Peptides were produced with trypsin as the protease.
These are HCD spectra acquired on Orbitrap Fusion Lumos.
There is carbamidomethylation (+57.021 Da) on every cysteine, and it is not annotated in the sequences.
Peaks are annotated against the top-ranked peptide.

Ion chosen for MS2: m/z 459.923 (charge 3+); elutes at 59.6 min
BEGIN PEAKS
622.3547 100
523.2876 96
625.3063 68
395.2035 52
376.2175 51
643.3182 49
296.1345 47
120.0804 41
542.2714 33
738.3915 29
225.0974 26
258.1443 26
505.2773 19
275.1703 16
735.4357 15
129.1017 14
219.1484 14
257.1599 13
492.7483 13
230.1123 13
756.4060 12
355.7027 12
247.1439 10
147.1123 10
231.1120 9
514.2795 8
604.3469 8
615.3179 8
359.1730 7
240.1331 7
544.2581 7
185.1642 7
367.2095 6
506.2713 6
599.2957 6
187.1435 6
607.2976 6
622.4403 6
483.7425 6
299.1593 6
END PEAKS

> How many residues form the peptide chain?
The peptide has 12 residues.

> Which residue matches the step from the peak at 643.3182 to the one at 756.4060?
A difference of 113.0878 is observed; it matches leucine or isoleucine (L/I), residue mass 113.0841.

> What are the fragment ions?
147.1123 (y1), 275.1703 (y2), 376.2175 (y3), 523.2876 (y4), 622.3547 (y5), 735.4357 (y6), 225.0974 (b2), 296.1345 (b3), 395.2035 (b4), 542.2714 (b5), 643.3182 (b6), 756.4060 (b7), 129.1017 (y1-H2O), 257.1599 (y2-H2O), 258.1443 (y2-NH3), 505.2773 (y4-H2O), 604.3469 (y5-H2O), 625.3063 (b6-H2O), 738.3915 (b7-H2O), 367.2095 (a4), 514.2795 (a5), 219.1484 (int. VF-CO), 230.1123 (int. TQ), 247.1439 (int. VF), 120.0804 (F immonium)

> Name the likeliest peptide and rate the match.
SHAVFTIVFTQK - high